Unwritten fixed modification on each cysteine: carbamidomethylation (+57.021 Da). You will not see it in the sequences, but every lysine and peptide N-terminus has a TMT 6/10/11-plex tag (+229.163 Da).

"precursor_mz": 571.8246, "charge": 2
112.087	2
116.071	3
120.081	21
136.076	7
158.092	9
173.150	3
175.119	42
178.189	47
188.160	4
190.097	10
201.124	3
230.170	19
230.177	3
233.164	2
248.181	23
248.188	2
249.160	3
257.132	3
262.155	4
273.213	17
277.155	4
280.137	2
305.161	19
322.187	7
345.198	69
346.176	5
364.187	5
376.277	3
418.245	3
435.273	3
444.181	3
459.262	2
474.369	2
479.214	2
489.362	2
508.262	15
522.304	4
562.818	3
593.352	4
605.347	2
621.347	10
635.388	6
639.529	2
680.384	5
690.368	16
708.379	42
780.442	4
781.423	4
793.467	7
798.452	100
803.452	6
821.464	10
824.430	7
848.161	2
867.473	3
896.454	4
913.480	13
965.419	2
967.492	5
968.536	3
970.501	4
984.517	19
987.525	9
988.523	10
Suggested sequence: N(deam)YLSIFR 0.99
Elemental formula: C51[13C]4H84N11[15N]O14 | Theoretical neutral mass: 1141.6334 Da | Intensity explained: 68% | Bond coverage: 6 of 6 | Taxon: Homo sapiens
Fragment matches:
  112.087 imm. R-NH3
  120.081 imm. F
  136.076 imm. Y
  158.092 y1-NH3
  175.119 y1
  201.124 int LS
  230.170 tag ion
  249.160 int YL-CO
  277.155 int YL
  305.161 y2-NH3
  322.187 y2
  345.198 b1
  346.176 int YLS-H2O
  364.187 int YLS
  418.245 y3-NH3
  435.273 y3
  508.262 b2
  522.304 y4
  562.818 p-H2O++
  593.352 a3
  621.347 b3
  635.388 y5
  680.384 a4
  690.368 b4-H2O
  708.379 b4
  780.442 y6-H2O
  781.423 y6-NH3
  793.467 a5
  798.452 y6
  803.452 b5-H2O
  821.464 b5
  968.536 b6

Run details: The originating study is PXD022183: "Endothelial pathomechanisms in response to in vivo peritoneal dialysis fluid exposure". Taxon: Homo sapiens. The protease used was trypsin. Note that the data were acquired on Q Exactive with HCD fragmentation.